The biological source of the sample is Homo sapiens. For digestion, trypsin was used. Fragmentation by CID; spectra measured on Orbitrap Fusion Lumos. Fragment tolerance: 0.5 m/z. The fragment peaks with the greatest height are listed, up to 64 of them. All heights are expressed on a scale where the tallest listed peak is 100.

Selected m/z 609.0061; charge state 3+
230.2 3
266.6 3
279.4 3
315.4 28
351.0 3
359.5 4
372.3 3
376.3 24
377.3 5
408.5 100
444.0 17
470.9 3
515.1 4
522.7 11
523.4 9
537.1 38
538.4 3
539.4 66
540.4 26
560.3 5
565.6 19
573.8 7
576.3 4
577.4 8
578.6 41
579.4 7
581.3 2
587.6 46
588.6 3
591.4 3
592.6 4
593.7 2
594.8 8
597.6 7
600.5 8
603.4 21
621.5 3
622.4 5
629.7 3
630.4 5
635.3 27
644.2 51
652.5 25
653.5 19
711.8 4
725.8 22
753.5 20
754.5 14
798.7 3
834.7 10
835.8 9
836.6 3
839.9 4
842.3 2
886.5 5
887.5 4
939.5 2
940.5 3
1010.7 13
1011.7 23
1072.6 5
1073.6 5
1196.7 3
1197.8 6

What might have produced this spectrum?
[+229.1629]-RQDADAWTLYK[+229.1629] 99%

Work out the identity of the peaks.
315.4 (b3++), 376.3 (y1), 408.5 (b5++), 444.0 (b6++), 537.1 (b7++), 539.4 (y2), 540.4 (y2 iso1), 578.6 (b8-H2O++), 587.6 (b8++), 603.4 (p-H2O+++), 644.2 (b9++), 652.5 (y3), 725.8 (b10++), 753.5 (y4), 886.5 (b6), 887.5 (b6 iso1), 939.5 (y5), 1010.7 (y6), 1072.6 (b7), 1196.7 (y8)

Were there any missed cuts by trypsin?
1 missed: after R1.

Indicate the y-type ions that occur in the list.
y1, y2, y3, y4, y5, y6 and y8.

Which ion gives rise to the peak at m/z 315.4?
That peak, m/z 315.4, is b3++: the first 3 residues (RQD), charge 2+.